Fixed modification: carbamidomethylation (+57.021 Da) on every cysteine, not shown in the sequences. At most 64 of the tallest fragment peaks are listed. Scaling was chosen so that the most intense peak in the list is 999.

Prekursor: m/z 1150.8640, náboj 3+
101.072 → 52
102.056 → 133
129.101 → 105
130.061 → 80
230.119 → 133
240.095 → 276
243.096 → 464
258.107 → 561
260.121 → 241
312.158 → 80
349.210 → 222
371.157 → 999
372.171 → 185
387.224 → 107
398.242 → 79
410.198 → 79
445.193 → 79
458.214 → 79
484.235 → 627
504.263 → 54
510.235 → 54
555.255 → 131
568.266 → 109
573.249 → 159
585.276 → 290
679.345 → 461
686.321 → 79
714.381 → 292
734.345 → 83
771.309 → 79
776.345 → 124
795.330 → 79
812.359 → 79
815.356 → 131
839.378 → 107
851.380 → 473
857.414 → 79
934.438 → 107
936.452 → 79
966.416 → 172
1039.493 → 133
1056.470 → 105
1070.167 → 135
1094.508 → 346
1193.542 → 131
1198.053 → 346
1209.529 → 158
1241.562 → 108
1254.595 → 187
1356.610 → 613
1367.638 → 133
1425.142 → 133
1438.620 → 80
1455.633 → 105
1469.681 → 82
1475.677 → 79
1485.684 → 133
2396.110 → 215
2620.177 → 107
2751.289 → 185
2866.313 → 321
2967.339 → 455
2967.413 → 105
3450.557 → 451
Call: (ac)-AEQLTDDQISEFKEAFSLFDKDGDGCITTK
Certainty: confident, 99%
Chemical formula: C149H228N36O56S
Cleavages seen: 16 of 29
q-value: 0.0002
From protein: Calmodulin-7-like (E6C27_scaffold181G00740, A0A5A7UIG9)
Measured neutral mass: 3449.570 Da
Residues whose order the peaks leave open: A1-E2, S10-S17, G23-D24, G25-I27, T28-K30
Matched peaks: 102.056 (imm E) | 129.101 (y1-H2O) | 240.095 (internal-EQ-H2O) | 243.096 (b2) | 258.107 (internal-EQ) | 349.210 (y3) | 371.157 (b3) | 445.193 (internal-LTDD) | 484.235 (b4) | 568.266 (b5-NH3) | 585.276 (b5) | 679.345 (y6) | 776.345 (y7-H2O) | 815.356 (b7) | 851.380 (y8) | 966.416 (y9) | 1039.493 (b18-NH3 2+) | 1056.470 (b9) | 1070.167 (y28 3+) | 1094.508 (y10) | 1198.053 (y21 2+) | 1209.529 (y11) | 1254.595 (y22 2+) | 1356.610 (y12) | 1367.638 (y24-NH3 2+) | 1425.142 (y25-NH3 2+) | 1469.681 (y13) | 1475.677 (y26-NH3 2+) | 2751.289 (y24) | 2866.313 (y25) | 2967.339 (y26) | 3450.557 (p)

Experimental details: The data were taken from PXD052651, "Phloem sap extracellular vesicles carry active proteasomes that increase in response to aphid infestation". The sample is from Cucumis melo var. momordica. The sample: material: phloem sap extracellular vesicles. Cleaved with trypsin. The data come from TripleTOF 5600.